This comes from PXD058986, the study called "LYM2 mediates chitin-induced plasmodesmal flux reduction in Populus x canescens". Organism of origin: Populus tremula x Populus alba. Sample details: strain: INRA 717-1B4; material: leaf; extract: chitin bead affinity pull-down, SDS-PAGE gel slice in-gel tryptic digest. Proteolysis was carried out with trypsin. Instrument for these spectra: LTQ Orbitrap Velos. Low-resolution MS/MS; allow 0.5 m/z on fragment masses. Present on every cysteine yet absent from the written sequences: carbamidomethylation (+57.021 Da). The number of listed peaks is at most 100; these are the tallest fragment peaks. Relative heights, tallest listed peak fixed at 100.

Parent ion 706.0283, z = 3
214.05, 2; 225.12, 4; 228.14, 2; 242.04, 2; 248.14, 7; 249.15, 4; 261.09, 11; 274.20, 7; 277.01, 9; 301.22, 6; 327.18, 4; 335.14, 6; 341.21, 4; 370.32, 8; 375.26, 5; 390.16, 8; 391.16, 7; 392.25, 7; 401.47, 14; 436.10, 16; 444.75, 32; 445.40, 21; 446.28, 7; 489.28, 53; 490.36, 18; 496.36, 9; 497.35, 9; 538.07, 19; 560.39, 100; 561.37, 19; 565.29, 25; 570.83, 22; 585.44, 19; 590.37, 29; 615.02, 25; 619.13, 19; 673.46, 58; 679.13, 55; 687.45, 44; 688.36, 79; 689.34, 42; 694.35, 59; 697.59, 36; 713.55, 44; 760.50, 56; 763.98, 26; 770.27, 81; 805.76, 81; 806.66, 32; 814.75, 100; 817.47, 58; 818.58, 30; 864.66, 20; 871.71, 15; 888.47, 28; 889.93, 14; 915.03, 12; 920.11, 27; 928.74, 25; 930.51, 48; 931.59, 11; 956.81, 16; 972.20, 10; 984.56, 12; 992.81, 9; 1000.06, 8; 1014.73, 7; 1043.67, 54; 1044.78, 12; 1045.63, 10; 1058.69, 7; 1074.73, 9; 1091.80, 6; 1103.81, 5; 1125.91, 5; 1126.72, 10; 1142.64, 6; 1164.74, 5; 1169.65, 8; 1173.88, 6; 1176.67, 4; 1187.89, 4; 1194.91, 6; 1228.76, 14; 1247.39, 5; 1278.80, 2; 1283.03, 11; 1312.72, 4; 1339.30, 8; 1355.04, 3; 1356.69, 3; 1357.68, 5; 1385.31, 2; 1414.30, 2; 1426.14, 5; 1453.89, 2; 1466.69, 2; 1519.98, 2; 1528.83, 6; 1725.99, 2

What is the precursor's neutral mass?
From (m/z − 1.00728) × 3 we get 2115.063 Da.

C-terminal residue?
That is arginine (R).

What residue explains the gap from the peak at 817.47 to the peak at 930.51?
Delta = 113.04; match: leucine or isoleucine (L/I) (residue mass 113.08).

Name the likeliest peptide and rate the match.
(ac)-AM(ox)EVTQVLLNAQSIDGNVR (very strong, 99%)

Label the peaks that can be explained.
y2 274.20; y4 445.40; y5 560.39; y6 673.46; y7 760.50; y8 888.47; y8(2+) 444.75; y14(2+) 763.98; y15(2+) 814.75; y17(2+) 928.74; b2 261.09; b3 390.16; b4 489.28; b5 590.37; b7 817.47; b8 930.51; b9 1043.67; b11 1228.76; b11(2+) 615.02; b12 1356.69; b12(2+) 679.13; y3-18 370.32; y11-17 1169.65; b13-18(2+) 713.55; b14-18(2+) 770.27; y4 isotope 446.28; b4 isotope 490.36; y5 isotope 561.37; b7 isotope 818.58; b8 isotope 931.59; b9 isotope 1044.78

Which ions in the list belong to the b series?
b2, b3, b4, b5, b7, b8, b9, b11 and b12.